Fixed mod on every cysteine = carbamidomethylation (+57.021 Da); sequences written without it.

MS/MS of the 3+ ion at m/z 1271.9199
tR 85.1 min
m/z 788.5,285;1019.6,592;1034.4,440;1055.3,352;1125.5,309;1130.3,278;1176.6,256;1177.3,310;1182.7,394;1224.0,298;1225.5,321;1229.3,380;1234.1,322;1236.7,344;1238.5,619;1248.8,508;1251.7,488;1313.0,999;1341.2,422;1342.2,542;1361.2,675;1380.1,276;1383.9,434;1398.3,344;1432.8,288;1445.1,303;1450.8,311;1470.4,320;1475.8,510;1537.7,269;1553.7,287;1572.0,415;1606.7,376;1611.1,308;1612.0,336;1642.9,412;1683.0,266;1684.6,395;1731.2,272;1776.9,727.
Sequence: GPLPGVEFVLEHDGEEAPQQFSEDGDFVIDNLEGK
Assignment confidence: 60%
Also possible: none of these (confidence 40%)
Assigned peaks: {"788.5": "y7", "1019.6": "y18^2", "1034.4": "y9", "1130.3": "b21-H2O^2", "1182.7": "b22^2", "1537.7": "y14", "1684.6": "y15", "1776.9": "b17"}

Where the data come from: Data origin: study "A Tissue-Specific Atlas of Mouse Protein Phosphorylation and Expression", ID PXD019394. Sample source (organism): Mus musculus. Experimental condition: run type: fraction series; material: brain; extract: whole proteome, in-gel tryptic digest; fraction: 4. Proteolysis was carried out with trypsin. The spectra come from LTQ Orbitrap, and fragmentation was by CID. Fragments were measured at unit resolution, so match them within 0.5 m/z.